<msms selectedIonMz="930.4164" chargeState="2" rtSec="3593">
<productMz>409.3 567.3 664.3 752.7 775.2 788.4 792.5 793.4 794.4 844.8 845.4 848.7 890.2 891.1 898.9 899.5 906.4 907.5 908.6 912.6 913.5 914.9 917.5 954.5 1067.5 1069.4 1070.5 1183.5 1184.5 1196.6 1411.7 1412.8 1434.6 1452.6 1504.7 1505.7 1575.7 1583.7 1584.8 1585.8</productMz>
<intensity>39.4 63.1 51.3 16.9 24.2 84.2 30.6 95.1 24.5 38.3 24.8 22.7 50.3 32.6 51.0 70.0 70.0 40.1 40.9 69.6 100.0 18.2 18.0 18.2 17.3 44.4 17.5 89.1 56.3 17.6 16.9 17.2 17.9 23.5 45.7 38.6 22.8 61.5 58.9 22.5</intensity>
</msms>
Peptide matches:
1. YIGDDINYIEGSEDEK	99%
Modifications: none
Molecular formula: C80H118N18O33
Monoisotopic mass: 1858.8109 Da
Precursor mass error: +4.0 ppm
Cleavages seen: 7 of 15
Protein's organism: Clostridioides difficile
Residues whose order the peaks leave open: Y1-I2, G3-D4, D5-I6, G11-K16
Peak annotations: [(793.4, "y7"), (1183.5, "y10"), (906.4, "y8"), (1583.7, "y14"), (1184.5, "y10 13C"), (664.3, "y6"), (1069.4, "y9"), (907.5, "y8 13C"), (792.5, "y14++"), (794.4, "y7 13C"), (1452.6, "b13-NH3"), (954.5, "b8"), (1196.6, "b10"), (1070.5, "y9 13C"), (1067.5, "b9"), (1412.8, "y12 13C"), (1411.7, "y12")]

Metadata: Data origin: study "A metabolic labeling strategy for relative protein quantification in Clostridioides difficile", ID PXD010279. Sample from Clostridioides difficile 630. Experimental condition: strain: 630Δerm; material: cells; extract: cytosolic protein fraction; medium: brain heart infusion (BHI) complex medium; time: late exponential phase; internal standard: 15N-labelled cells grown on 15N-CDCM. The peptides result from digestion with trypsin. Fragment spectra were generated by CID and measured on LTQ Orbitrap Velos. MS2 resolution: low (0.5 m/z tolerance).